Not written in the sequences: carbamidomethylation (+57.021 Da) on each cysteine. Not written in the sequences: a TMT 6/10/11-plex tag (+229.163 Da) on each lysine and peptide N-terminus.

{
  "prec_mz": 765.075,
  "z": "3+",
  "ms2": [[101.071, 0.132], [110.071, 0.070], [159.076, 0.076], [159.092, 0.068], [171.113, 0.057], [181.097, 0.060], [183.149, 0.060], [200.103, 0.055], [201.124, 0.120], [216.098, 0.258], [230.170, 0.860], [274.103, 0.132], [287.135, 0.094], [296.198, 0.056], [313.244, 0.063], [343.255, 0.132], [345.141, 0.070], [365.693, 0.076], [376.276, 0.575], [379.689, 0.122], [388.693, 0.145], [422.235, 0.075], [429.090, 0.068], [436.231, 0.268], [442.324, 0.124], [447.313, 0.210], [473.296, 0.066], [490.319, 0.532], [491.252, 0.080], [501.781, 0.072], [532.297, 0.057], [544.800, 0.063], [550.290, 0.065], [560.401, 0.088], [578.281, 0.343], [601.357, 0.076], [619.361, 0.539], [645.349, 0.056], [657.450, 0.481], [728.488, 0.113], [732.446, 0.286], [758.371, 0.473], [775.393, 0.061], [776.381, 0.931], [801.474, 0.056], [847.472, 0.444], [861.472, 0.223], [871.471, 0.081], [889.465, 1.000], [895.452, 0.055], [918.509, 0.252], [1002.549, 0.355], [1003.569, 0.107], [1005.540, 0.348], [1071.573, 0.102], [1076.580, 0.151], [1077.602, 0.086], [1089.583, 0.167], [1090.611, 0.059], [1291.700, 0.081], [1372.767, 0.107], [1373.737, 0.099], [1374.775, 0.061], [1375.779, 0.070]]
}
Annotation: {"376.276": "y1", "490.319": "y2", "619.361": "y3", "732.446": "y4", "847.472": "y5", "918.509": "y6", "1005.540": "y7", "1076.580": "y8", "491.252": "b2", "578.281": "b3", "776.381": "b5", "889.465": "b6", "1002.549": "b7", "1089.583": "b8", "473.296": "y2-17", "758.371": "b5-18", "1071.573": "b8-18", "550.290": "a3", "861.472": "a6", "159.076": "AS internal", "200.103": "QA internal", "201.124": "LS internal", "216.098": "SQ internal", "274.103": "SAD internal", "287.135": "SQA internal", "345.141": "ASAD internal", "101.071": "Imm-Q", "230.170": "cleaved tag"}
Top candidate: TCSPTILSQASADLENK (confidence 99%)
Mods: only the fixed ones; Molecular formula: C91[13C]8H167N23[15N]2O34S; Matched intensity: 71%; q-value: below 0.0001; From protein: E3 ubiquitin/ISG15 ligase TRIM25 (Trim25, Q6P7B3); Order not shown by the fragments: T1-C2, P4-T5

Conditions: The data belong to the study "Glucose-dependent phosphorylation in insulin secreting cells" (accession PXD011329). The sample under study is from Rattus norvegicus. Recorded for this sample: strain: INS-1E; material: cell lysate; medium: Krebs-Ringer bicarbonate HEPES buffer; multiplexed conditions: high glucose 16.7 mM and low glucose 2.5 mM at 5, 30 and 60 min. The enzyme used for digestion was trypsin. Acquisition was done on LTQ Orbitrap Elite.